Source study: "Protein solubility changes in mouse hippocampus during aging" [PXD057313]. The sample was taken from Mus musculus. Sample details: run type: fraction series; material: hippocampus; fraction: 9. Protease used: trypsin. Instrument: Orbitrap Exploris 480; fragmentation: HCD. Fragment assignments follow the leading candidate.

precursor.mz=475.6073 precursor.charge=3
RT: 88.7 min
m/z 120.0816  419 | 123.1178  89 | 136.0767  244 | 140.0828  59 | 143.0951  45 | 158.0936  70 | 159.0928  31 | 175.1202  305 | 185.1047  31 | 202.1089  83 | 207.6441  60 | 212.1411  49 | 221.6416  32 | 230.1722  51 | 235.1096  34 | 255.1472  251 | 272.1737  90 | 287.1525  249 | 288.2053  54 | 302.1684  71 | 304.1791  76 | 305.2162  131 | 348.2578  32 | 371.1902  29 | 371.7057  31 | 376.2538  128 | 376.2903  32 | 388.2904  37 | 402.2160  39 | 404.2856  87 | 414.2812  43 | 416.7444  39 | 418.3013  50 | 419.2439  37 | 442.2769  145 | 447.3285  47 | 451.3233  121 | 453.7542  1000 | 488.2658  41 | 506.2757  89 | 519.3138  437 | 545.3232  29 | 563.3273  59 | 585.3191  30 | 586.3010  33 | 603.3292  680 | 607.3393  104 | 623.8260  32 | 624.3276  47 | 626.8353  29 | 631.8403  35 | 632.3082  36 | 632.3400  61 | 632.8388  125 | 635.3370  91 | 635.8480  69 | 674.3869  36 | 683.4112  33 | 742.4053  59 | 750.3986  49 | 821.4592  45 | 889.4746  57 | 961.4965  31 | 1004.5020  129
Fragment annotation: 175.1202 -> y1+, 272.1737 -> y2+, 419.2439 -> y3+, 506.2757 -> y4+, 603.3292 -> y5+, 302.1684 -> y5++, 453.7542 -> y7++, 404.2856 -> b1+, 519.3138 -> b2+, 158.0936 -> y1-NH3+, 255.1472 -> y2-NH3+, 402.2160 -> y3-NH3+, 488.2658 -> y4-H2O+, 585.3191 -> y5-H2O+, 586.3010 -> y5-NH3+, 742.4053 -> y6-NH3+, 371.7057 -> y6-NH3++, 889.4746 -> y7-NH3+, 1004.5020 -> y8-NH3+, 376.2903 -> a1+, 235.1096 -> internal-SF, 304.1791 -> internal-FR, 120.0816 -> immonium F, 305.2162 -> intact tag
Potential peptides:
1) (tmtpro)-VDFRPSFPR (prob. 0.99)
Formula: C60[13C]7H102N16[15N]2O16 | Calculated monoisotopic mass: 1423.7897 Da | Precursor error: +7.3 ppm | Bonds covered: 7 of 8 | Source protein: VPS10 domain-containing receptor SorCS2 (Sorcs2, Q9EPR5) | Species: Mus musculus